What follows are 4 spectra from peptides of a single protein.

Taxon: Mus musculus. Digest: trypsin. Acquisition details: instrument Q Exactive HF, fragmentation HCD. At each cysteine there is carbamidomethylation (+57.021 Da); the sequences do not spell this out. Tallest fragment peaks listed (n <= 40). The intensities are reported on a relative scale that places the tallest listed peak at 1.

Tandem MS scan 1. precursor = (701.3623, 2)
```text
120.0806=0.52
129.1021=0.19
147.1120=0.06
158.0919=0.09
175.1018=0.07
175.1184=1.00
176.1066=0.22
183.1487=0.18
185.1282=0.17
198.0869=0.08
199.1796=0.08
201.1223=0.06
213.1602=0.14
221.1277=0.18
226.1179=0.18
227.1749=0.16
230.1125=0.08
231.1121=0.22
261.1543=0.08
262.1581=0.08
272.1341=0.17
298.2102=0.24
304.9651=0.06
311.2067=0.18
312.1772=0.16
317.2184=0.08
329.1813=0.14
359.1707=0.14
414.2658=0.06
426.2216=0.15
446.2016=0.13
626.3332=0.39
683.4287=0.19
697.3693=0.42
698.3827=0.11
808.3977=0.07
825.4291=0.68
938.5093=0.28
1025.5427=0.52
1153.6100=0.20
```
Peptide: FTQSLQASLNHR
Confidence in the match: secure
Could also be: none in contention
Assigned peaks: y1 (175.1184), y7 (825.4291), y9 (1025.5427), immonium F (120.0806), y6 (697.3693), y5 (626.3332), y8 (938.5093), b2-H2O (231.1121), y10 (1153.6100), a2 (221.1277), y2 (312.1772), y3 (426.2216), b3-H2O (359.1707), int(QSL) (329.1813), b4-H2O (446.2016), y1-NH3 (158.0919), int(TQ) (230.1125), y7-NH3 (808.3977), int(SL) (201.1223)

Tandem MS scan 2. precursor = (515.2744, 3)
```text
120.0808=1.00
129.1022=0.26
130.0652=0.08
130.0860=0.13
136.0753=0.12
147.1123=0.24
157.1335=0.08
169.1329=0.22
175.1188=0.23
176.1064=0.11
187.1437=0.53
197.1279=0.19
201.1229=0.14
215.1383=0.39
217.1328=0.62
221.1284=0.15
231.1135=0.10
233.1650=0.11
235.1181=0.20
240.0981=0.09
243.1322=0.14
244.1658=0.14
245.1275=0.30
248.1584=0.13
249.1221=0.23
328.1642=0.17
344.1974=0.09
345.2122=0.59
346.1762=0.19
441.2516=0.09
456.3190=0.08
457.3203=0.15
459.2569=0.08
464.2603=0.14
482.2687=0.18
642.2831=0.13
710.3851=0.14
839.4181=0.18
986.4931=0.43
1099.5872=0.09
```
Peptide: VPFTIFEEVHPTK
Confidence in the match: secure
Could also be: none in contention
Assigned peaks: immonium F (120.0808), int(PF-CO) (217.1328), y3 (345.2122), int(TI-CO) (187.1437), y8 (986.4931), int(TI) (215.1383), int(PF) (245.1275), y1-H2O (129.1022), y1 (147.1123), int(FT) (249.1221), a2 (169.1329), int(HP) (235.1181), int(PFT) (346.1762), b2 (197.1279), y4 (482.2687), y7 (839.4181), int(PFT-H2O) (328.1642), int(FT-CO) (221.1284), y6 (710.3851), y4-H2O (464.2603), y1-NH3 (130.0860), y2 (248.1584), int(FT-H2O) (231.1135), b3 (344.1974), y9 (1099.5872), int(PFTI) (459.2569)

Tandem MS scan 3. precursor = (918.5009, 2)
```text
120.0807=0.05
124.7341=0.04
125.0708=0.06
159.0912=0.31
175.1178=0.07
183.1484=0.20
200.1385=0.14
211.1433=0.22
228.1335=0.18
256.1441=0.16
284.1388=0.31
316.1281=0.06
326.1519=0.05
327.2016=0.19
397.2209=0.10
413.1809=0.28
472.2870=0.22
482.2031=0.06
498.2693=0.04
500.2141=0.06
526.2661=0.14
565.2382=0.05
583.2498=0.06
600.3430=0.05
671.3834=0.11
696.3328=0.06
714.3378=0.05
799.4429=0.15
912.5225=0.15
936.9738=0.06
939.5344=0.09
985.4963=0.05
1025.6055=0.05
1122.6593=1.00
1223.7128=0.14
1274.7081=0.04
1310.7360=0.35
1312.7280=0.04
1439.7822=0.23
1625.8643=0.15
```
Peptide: LPWESTPILQAQPVTR
Confidence in the match: secure
Could also be: none in contention
Assigned peaks: y10 (1122.6593), y12 (1310.7360), immonium W (159.0912), int(PW) (284.1388), int(PWE) (413.1809), y13 (1439.7822), y4 (472.2870), b2 (211.1433), a2 (183.1484), int(PW-CO) (256.1441), y8 (912.5225), y7 (799.4429), y14 (1625.8643), b4 (526.2661), y11 (1223.7128), y6 (671.3834), b3 (397.2209), y1 (175.1178), int(WE) (316.1281), int(PWES) (500.2141), b6-H2O (696.3328), y5 (600.3430), y9 (1025.6055), b6 (714.3378), a4 (498.2693)

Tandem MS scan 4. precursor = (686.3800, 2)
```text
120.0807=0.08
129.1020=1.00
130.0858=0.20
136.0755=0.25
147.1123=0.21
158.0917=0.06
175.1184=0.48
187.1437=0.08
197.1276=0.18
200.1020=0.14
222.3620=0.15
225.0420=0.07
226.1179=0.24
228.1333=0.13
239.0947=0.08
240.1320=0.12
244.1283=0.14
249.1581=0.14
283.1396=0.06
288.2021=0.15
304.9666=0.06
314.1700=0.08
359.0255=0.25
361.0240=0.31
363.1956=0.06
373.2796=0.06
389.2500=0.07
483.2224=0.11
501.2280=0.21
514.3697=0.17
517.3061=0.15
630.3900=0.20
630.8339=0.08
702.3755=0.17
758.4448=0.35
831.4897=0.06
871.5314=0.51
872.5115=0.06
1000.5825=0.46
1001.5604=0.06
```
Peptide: AGDKELQLQTLR
Confidence in the match: secure
Could also be: none in contention
Assigned peaks: y7 (871.5314), y1 (175.1184), y8 (1000.5825), y6 (758.4448), b5 (501.2280), y5 (630.3900), y4 (517.3061), y2 (288.2021), b5-H2O (483.2224), y3 (389.2500), y1-NH3 (158.0917)

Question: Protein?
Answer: Separin (Espl1, P60330).